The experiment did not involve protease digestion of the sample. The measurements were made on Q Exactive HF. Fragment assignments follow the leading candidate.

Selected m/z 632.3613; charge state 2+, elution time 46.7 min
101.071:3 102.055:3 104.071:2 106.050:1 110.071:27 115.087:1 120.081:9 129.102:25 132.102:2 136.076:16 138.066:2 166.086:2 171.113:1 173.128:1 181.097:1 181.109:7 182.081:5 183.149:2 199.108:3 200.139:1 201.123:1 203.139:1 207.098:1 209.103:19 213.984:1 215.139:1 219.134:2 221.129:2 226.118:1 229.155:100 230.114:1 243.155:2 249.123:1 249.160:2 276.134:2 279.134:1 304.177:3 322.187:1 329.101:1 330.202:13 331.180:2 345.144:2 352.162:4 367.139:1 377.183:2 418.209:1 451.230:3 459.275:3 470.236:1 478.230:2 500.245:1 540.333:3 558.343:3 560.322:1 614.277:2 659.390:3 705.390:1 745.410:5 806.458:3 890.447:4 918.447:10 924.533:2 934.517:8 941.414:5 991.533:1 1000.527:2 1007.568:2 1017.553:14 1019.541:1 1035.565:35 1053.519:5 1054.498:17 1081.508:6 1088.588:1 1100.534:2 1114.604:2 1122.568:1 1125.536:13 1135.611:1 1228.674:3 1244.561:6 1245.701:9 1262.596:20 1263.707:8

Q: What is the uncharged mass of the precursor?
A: It comes to 1262.708 Da, via (m/z − 1.00728) × 2.

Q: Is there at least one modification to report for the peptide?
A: No.

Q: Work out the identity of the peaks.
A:
- imm Q, 101.071
- imm F, 120.081
- y1, 132.102
- internal TP-CO, 171.113
- internal VT-CO, 173.128
- internal TP-H2O, 181.097
- internal TP, 199.108
- b2, 200.139
- internal VT, 201.123
- internal TF-CO, 221.129
- y2, 229.155
- internal QT, 230.114
- internal TF, 249.123
- internal FQ, 276.134
- y3, 330.202
- b3, 331.180
- internal TFQ, 377.183
- b4, 459.275
- internal TFQT, 478.230
- b5-H2O, 540.333
- b5, 558.343
- b6, 659.390
- b7, 806.458
- b8, 934.517
- a9, 1007.568
- b9-H2O, 1017.553
- b9, 1035.565
- b10-H2O, 1114.604
- y10, 1135.611
- parent, 1263.707

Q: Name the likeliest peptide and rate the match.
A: KAMKVTFQTPL 99%

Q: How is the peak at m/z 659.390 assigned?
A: m/z 659.390: b6, the first 6 residues (KAMKVT), charge 1+.

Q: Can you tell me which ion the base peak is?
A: The identity of the m/z 229.155 peak is y2: the last 2 residues (PL), charge 1+.

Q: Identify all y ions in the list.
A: y1, y2, y3 and y10.